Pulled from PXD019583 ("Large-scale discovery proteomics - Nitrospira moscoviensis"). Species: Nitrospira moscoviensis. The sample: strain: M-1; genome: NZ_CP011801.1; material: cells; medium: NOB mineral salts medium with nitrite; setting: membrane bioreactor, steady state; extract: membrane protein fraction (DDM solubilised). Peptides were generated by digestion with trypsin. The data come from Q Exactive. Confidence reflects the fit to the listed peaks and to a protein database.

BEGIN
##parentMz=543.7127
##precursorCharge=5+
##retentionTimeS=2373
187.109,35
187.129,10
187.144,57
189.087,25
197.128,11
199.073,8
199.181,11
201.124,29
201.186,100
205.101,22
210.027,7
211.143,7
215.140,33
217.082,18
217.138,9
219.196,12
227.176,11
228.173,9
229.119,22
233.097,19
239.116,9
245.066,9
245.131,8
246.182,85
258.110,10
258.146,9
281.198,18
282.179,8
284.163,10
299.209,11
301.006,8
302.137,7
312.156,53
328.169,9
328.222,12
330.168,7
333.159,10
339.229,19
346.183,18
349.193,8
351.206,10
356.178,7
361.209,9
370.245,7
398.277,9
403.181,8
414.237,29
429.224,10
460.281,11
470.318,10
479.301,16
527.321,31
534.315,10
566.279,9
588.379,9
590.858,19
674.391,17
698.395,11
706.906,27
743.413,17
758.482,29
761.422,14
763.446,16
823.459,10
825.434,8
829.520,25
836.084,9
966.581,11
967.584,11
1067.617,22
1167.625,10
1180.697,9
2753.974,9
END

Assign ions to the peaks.
ion	m/z
y2 +VK	246.18
y3 +D	361.21
y4 +V	460.28
y5 +K	588.38
y7 +GL	758.48
y8 +A	829.52
y9 +H	966.58
y10 +T	1067.62
y10^2+	534.32
y11 +L	1180.70
y11^2+	590.86
y13^2+ +TM	706.91
y14^2+ +I	763.45
b3 +GKI	299.21
b4 +D	414.24
b5 +L	527.32
b6 +F	674.39
b7 +S	761.42
y2-H2O	228.17
y13-NH3^2+	698.40
b3-H2O	281.20
b3-NH3	282.18
b7-H2O	743.41
int SVD	302.14
int DTL-H2O	312.16
int ITM-H2O	328.17
int TLI	328.22
int DTL	330.17
int ITM	346.18
int AGLK	370.25
int GLKV	398.28
int SVDT	403.18
y9 M+1	967.58

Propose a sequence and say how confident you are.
{"GKIDLFSVDTLITMLTHAGLKVDVK": 0.99}